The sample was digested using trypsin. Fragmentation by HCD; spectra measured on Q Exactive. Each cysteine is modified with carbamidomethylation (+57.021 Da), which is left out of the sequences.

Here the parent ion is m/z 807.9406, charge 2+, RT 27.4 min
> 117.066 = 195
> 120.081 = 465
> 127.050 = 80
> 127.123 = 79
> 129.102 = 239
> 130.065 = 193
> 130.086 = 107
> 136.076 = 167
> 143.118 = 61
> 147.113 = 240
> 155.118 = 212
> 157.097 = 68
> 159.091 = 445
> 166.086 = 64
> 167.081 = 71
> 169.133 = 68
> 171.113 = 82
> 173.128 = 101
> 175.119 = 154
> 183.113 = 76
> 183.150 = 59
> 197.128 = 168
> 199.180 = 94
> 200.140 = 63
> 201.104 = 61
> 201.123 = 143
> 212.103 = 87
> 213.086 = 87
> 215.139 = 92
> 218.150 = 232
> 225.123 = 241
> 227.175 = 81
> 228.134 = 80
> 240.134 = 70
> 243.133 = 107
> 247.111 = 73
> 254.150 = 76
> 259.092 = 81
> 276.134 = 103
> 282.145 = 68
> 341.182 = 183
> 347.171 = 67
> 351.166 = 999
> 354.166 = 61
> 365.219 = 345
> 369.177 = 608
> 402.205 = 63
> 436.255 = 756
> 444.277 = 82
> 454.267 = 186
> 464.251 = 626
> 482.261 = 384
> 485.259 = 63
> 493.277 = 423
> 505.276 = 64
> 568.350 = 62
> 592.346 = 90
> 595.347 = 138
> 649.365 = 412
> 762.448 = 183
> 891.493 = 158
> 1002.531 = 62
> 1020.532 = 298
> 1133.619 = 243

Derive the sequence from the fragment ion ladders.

Taking the precursor at m/z 807.9406 with its charge of 2+, we get a neutral mass of 1613.867 Da.

y-ion ladder, read starting at the C-terminus, from H2O plus a proton (19.018):
y1 147.113: +128.095 = K
y2 218.150: +71.037 = A
y3 365.219: +147.069 = F
y4 436.255: +71.036 = A
y5 493.277: +57.022 = G
y6 592.346: +99.069 = V
y7 649.365: +57.019 = G
y8 762.448: +113.083 = L/I
y9 891.493: +129.045 = E
y10 1020.532: +129.039 = E
y11 1133.619: +113.087 = L/I
From the last y ion to the intact peptide (MH+): 481.25 = residues left unassigned

b series, reading in from the N-terminus, initial value a proton (1.007):
b ion 225.123: +224.116 = residues left unassigned
b ion 282.145: +57.022 = G
b ion 369.177: +87.032 = S
b ion 482.261: +113.084 = L/I
b ion 595.347: +113.086 = L/I

Result: (224.116 Da)GSLLEELGVGAFAK, incomplete where a mass is shown. Mass does not tell L from I, so L stands for either.

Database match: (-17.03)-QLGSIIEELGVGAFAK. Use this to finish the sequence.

- (-17.03)-QL: calculated 224.116, observed 224.116
Its calculated mass is 1613.866 Da, and the precursor gives 1613.867.

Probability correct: 0.99
What each peak is:
120.081 → imm(F)
129.102 → y1-H2O
130.086 → y1-NH3
143.118 → internal LG-CO
147.113 → y1
157.097 → internal GV
171.113 → internal LG
197.128 → a2
199.180 → internal II-CO
200.140 → y2-H2O
201.123 → y2-NH3
215.139 → internal IE-CO
218.150 → y2
225.123 → b2
227.175 → internal II
228.134 → internal VGA
243.133 → internal IE
254.150 → a3
259.092 → internal EE
276.134 → internal GAF
282.145 → b3
341.182 → a4
347.171 → internal GAFA
351.166 → b4-H2O
365.219 → y3
369.177 → b4
436.255 → y4
454.267 → a5
464.251 → b5-H2O
482.261 → b5
485.259 → internal IIEE
493.277 → y5
592.346 → y6
595.347 → b6
649.365 → y7
762.448 → y8
891.493 → y9
1002.531 → y10-H2O
1020.532 → y10
1133.619 → y11